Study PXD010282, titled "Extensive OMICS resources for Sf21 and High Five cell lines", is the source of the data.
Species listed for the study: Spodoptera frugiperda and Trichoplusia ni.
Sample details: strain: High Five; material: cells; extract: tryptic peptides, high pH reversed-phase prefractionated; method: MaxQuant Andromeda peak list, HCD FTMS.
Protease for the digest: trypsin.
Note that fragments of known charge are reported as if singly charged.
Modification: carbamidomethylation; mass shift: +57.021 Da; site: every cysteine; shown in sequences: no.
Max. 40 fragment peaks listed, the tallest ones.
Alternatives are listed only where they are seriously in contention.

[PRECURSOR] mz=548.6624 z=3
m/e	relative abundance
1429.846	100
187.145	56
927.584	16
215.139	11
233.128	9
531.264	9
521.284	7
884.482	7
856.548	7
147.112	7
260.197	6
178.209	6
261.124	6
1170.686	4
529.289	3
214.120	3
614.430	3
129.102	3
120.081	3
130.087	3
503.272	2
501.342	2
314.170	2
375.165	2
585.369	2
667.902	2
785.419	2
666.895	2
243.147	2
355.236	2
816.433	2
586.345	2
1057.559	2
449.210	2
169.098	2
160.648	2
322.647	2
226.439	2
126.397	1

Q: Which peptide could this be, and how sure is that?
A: TLPYNKAELLQILK
Certainty: very strong, 99%
Other contenders: nothing close

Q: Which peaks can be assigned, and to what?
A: 1429.846 (y12), 187.145 (y3++), 927.584 (y8), 215.139 (b2), 233.128 (int PY-CO), 856.548 (y7), 147.112 (y1), 260.197 (y2), 261.124 (int PY), 614.430 (y5), 129.102 (y1-H2O), 130.087 (y1-NH3), 501.342 (y4), 314.170 (int AEL), 375.165 (int PYN), 585.369 (y10++), 666.895 (y11++), 243.147 (int NK), 355.236 (int LLQ)